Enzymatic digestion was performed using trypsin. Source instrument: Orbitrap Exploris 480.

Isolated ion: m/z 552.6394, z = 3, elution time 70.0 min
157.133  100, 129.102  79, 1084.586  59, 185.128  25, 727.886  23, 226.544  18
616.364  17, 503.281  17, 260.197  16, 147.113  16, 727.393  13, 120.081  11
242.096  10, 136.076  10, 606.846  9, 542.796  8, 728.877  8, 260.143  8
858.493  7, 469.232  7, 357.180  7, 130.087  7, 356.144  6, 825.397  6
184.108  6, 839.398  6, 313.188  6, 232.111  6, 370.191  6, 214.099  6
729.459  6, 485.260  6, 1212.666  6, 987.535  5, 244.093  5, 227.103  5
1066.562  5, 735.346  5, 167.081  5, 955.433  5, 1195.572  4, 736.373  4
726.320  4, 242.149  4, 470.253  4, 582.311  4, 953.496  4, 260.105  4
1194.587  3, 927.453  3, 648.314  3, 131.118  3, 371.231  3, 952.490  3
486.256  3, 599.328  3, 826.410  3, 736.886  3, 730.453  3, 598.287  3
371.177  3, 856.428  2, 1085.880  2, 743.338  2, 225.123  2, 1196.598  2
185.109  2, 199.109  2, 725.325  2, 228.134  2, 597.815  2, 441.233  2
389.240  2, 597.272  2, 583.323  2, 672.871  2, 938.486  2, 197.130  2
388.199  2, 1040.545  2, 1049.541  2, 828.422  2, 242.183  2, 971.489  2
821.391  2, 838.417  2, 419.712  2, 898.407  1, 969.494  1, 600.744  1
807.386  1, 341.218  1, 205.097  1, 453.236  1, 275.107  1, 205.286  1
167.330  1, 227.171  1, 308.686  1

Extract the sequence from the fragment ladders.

Precursor at m/z 552.6394 and 3+, hence neutral mass 1654.896 Da.

y series from the C-terminal end, starting value H2O + H+ (19.018):
y1 147.113: +128.095 = K
y2 260.197: +113.084 = L/I
y3 389.240: +129.043 = E
y4 503.281: +114.041 = N
y5 616.364: +113.083 = L/I
y7 858.493: +242.129 = maybe E + L/I, or K + N; order not shown
y8 987.535: +129.042 = E
y9 1084.586: +97.051 = P
From the last y ion to the whole peptide (MH+): 571.32 = a stretch that the mass alone does not identify

The b-ion series, read from the N-terminus, with a start of 1.007 (one proton):
b2 185.128: +184.121 = maybe A + L/I; order not shown
b3 313.188: +128.060 = Q
b(n) 927.453: +614.265 = a stretch that the mass alone does not identify
b(n) 1040.545: +113.092 = L/I

Given the precursor mass, the b ion at 313.188 and the y ion at 1084.586 break bonds that are 259.14 apart: maybe K + M; order not shown
Given the precursor mass, the b ion at 927.453 and the y ion at 858.493 break bonds that are 129.04 apart: E

Reading, N- to C-terminus: <184.121>Q<259.14>PEELLNELK (unresolved stretches are given as masses). Leu and Ile weigh the same, so both are written L.

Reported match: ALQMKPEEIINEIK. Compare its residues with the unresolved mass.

AL accounts for the 184.121 gap (calc. 184.121).
MK accounts for the 259.14 gap (calc. 259.135).
Calculated mass 1654.896 Da; observed 1654.896 Da.

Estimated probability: 0.99
Fragment matches: y1 (147.113) | y2 (260.197) | y3 (389.240) | y4 (503.281) | y5 (616.364) | y5²⁺ (308.686) | y7 (858.493) | y8 (987.535) | y9 (1084.586) | y9²⁺ (542.796) | y10²⁺ (606.846) | b2 (185.128) | b3 (313.188) | b8 (927.453) | b9 (1040.545) | y1-H2O (129.102) | y1-NH3 (130.087) | y3-H2O (371.231) | y4-NH3 (486.256) | y8-H2O²⁺ (485.260) | y12-H2O²⁺ (727.393) | y12-NH3²⁺ (727.886) | a2 (157.133) | int(PE-CO) (199.109) | int(PE) (227.103) | int(IN) (228.134) | int(QM-CO) (232.111) | int(LQ) (242.149) | int(NE) (244.093) | int(QM) (260.105) | int(MK) (260.143) | int(IIN) (341.218) | int(PEE) (356.144) | int(QMK) (388.199) | int(PEEI) (469.232) | int(PEEII) (582.311)